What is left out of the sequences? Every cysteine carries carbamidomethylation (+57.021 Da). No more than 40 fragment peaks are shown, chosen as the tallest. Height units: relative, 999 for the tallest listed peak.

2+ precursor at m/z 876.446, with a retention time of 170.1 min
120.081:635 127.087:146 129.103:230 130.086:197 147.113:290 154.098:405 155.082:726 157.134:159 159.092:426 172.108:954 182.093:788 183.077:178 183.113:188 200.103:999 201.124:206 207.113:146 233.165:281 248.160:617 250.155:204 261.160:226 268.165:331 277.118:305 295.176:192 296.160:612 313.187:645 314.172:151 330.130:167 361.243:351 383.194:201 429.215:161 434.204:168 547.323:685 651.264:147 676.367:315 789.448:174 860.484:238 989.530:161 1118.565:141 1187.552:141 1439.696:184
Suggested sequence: QAISSFEEALEWLTK (0.99)
Modifications: none | Calculated mass: 1750.8778 Da | Cleavages seen: 11 of 14 | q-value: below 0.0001 | Protein: DNA gyrase subunit B (gyrB, B4F0U8) | Protein positions: 714-728 | Species: Proteus mirabilis | Observed mass: 1750.877 Da | Order not fixed by the main ion series: Q1-A2, S4-F6
Fragment assignments:
120.08	imm F
129.10	y(1)-H2O
130.09	y(1)-NH3
147.11	y(1)
159.09	imm W
172.11	a(2)
182.09	b(2)-H2O
183.08	b(2)-NH3
183.11	IS-H2O internal
200.10	b(2)
201.12	IS internal
248.16	y(2)
277.12	FE internal
295.18	b(3)-H2O
296.16	b(3)-NH3
313.19	b(3)
314.17	EAL internal
330.13	EEA internal
361.24	y(3)
383.19	b(4)-NH3
429.22	LEW internal
547.32	y(4)
676.37	y(5)
789.45	y(6)
860.48	y(7)
989.53	y(8)
1118.57	y(9)
1187.55	b(11)-H2O
1439.70	y(12)

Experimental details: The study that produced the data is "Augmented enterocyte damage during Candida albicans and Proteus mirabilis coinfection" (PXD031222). Species in the dataset: Candida albicans and Proteus mirabilis HI4320. Conditions of this sample: strain: HI4320; medium: KBM cell culture medium; treatment: none (unconditioned medium); time: 5 h. The peptides result from digestion with trypsin. Acquisition instrument: Q Exactive HF.